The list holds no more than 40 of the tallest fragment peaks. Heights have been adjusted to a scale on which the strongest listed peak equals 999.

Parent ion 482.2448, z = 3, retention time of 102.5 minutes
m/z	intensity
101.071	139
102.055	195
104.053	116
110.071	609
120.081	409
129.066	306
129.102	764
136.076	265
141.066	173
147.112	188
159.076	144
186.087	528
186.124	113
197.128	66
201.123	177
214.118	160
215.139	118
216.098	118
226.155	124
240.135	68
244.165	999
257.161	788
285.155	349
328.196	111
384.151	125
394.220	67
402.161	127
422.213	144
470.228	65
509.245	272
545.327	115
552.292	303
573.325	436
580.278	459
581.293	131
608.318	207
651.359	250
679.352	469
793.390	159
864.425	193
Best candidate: ADNTLEDITDIPK
Chance of being right: 90%
Molecular formula: C61H101N15O25
Calculated monoisotopic mass: 1443.7093 Da
Error: +2.3 ppm
Cleavages seen: 4 of 12
Source protein: Fermitin family homolog 1 (Fermt1, P59113)
Location: 359-371
Protein's organism: Mus musculus
Precursor neutral mass: 1443.713 Da
Identified fragments: 244.17 = y2 | 129.10 = y1-H2O | 573.33 = y5 | 102.06 = imm E | 147.11 = y1 | 159.08 = a2 | 402.16 = b4 | 384.15 = b4-H2O | 226.16 = y2-H2O

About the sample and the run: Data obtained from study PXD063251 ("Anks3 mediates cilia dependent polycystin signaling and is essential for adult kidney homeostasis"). The analysed material came from Mus musculus. Sample conditions: strain: Pkd1 flox/flox; Pax8rtTA; TetOCre; material: primary kidney cell culture; extract: anti-Anks3 immunoprecipitate, 75 kDa gel band. Peptides were produced with trypsin as the protease. Tandem mass spectra were obtained on Q Exactive Plus.